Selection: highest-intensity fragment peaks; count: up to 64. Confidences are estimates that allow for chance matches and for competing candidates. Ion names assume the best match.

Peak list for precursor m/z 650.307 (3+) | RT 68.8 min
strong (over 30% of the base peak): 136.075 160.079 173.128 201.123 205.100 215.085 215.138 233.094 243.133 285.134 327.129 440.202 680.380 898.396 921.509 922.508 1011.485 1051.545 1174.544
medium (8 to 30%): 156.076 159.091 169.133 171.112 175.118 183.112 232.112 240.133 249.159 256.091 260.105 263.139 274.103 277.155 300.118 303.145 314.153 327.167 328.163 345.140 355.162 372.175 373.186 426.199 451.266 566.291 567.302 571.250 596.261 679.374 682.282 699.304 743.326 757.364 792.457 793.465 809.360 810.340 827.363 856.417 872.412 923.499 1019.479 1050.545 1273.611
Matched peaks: 156.076 is y1 | 303.145 is y2 | 440.202 is y3 | 571.250 is y4 | 699.304 is y5 | 827.363 is y6 | 898.396 is y7 | 1011.485 is y8 | 1174.544 is y9 | 1273.611 is y10 | 233.094 is b2 | 285.134 is y2-H2O | 682.282 is y5-NH3 | 810.340 is y6-NH3 | 215.085 is b2-H2O | 314.153 is b3-H2O | 757.364 is b8-H2O | 205.100 is a2 | 256.091 is int. DGT-H2O | 274.103 is int. DGT | 328.163 is int. AQQ | 345.140 is int. ADGT | 136.075 is Imm-Y
What it could be:
* MTVADGTVYIAQQMHFH - very high, 99%
Modified residues: none
Molecular formula: C86H129N23O25S2
Share of listed intensity explained: 43%
Backbone bonds with an ion: 11 of 16
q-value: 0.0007
Source protein: Carbonic anhydrase 6 (CA6, P23280)
Taxon: Homo sapiens

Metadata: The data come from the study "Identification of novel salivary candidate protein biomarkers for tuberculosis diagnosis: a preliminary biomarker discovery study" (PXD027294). The sample comes from Homo sapiens. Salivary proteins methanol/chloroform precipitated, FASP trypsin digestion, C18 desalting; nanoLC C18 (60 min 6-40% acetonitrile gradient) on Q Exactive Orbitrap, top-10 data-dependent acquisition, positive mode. Conditions of this sample: material: saliva. The protease here was trypsin. Instrument = Q Exactive; fragmentation = HCD.